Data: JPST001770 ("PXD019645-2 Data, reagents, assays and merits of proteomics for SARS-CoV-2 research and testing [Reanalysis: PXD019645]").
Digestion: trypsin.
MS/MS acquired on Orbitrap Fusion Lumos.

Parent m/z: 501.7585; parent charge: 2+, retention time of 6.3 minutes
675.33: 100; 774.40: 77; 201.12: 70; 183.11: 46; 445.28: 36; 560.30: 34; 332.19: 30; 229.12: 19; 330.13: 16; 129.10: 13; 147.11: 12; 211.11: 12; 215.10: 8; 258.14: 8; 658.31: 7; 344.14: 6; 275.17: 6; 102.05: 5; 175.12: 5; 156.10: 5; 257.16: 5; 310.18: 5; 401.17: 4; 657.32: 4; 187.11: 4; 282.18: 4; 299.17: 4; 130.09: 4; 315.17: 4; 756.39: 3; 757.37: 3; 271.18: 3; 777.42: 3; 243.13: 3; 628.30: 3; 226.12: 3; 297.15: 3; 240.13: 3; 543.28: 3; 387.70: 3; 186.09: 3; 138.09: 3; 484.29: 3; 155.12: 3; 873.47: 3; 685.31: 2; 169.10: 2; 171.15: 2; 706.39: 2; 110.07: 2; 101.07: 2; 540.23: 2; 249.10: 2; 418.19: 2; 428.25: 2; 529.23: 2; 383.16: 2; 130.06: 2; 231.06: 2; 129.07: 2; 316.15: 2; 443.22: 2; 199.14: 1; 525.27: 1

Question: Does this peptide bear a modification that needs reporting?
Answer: No, there is none to report.

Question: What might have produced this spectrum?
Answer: EVVDDLGQK
Probability correct: 0.99

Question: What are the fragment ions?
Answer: y6 at 675.33, y7 at 774.40, a2 at 201.12, y4 at 445.28, y5 at 560.30, y3 at 332.19, b2 at 229.12, internal VDD at 330.13, y1-H2O at 129.10, y1 at 147.11, b2-H2O at 211.11, internal VD at 215.10, y2-NH3 at 258.14, y6-NH3 at 658.31, internal DDL at 344.14, y2 at 275.17, a1 at 102.05, y2-H2O at 257.16, b3-H2O at 310.18, internal DDLG at 401.17, y6-H2O at 657.32, internal VD-CO at 187.11, internal LGQ at 299.17, y1-NH3 at 130.09, y3-NH3 at 315.17, y7-H2O at 756.39, y7-NH3 at 757.37, y5-NH3 at 543.28, y7++ at 387.70, internal GQ at 186.09, y8 at 873.47, internal VV-CO at 171.15, imm. Q at 101.07, b5-H2O at 540.23, y4-NH3 at 428.25, internal DD at 231.06, b4 at 443.22, internal VV at 199.14

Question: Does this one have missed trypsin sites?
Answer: It has none.

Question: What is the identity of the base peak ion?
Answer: The peak at m/z 675.33 comes from y6, that is, the last 6 residues (DDLGQK), charge 1+.

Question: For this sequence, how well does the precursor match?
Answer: m/z calculated: 501.7587. Resulting error: -0.5 ppm.

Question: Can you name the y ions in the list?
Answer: y1, y2, y3, y4, y5, y6, y7 and y8.